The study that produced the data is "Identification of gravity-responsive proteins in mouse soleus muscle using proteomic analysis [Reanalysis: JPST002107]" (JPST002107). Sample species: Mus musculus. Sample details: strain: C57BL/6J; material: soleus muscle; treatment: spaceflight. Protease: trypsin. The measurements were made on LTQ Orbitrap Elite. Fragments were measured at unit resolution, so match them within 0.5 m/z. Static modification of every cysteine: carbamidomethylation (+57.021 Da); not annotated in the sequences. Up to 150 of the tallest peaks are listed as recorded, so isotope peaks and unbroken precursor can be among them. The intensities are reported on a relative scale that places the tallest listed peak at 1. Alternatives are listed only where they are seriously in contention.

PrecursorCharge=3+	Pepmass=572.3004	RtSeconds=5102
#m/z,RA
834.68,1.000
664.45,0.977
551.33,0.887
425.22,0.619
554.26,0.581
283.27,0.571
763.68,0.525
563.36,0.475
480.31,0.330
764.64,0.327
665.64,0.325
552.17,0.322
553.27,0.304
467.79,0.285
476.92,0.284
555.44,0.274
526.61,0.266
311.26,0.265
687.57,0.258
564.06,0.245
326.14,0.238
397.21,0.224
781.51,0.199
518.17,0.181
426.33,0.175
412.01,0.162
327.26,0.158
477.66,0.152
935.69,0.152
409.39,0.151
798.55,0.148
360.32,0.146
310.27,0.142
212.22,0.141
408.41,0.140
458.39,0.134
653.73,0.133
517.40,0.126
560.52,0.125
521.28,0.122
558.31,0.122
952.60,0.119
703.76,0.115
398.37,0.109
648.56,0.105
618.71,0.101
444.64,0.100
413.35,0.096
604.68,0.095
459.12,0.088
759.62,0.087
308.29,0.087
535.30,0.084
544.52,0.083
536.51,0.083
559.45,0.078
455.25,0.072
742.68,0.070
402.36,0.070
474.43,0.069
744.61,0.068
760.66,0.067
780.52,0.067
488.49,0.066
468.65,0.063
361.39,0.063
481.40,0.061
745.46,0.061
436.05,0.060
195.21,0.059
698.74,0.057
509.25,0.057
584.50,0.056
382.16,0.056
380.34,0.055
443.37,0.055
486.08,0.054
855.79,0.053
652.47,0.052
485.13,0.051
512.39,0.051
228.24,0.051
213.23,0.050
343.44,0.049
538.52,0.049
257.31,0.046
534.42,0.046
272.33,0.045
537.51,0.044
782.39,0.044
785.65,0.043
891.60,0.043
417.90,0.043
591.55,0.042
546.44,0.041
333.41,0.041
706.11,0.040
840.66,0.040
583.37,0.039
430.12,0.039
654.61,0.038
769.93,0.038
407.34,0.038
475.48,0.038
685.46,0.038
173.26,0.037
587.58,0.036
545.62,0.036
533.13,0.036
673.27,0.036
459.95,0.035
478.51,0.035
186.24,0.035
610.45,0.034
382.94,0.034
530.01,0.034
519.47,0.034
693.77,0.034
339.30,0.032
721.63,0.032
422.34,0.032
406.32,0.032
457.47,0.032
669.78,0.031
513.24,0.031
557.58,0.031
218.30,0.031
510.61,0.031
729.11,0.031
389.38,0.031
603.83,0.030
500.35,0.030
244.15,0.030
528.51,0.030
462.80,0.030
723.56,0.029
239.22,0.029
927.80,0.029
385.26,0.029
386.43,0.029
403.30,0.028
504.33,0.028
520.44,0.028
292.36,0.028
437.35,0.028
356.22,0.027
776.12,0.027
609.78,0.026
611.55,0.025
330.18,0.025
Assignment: CQYVTEK[Carbamyl]VLAAVYK 90%
Molecular formula: C77H123N19O23S | Calculated monoisotopic mass: 1713.8760 Da | Neutral mass: 1713.879 Da | Order not fixed by the main ion series: C1-E6, L9-A10, Y13-K14
Fragment assignments: 310.27 [y2], 409.39 [y3], 467.79 [y8++ or b7-H2O++], 476.92 [b7++], 480.31 [y4], 481.40 [y4 isotope], 517.40 [b8-H2O++], 526.61 [b8++], 551.33 [b4 or y5], 618.71 [b10++], 664.45 [y6], 665.64 [y6 isotope], 703.76 [b12++], 763.68 [y7], 764.64 [y7 isotope], 781.51 [b6], 782.39 [b6 isotope], 952.60 [b7]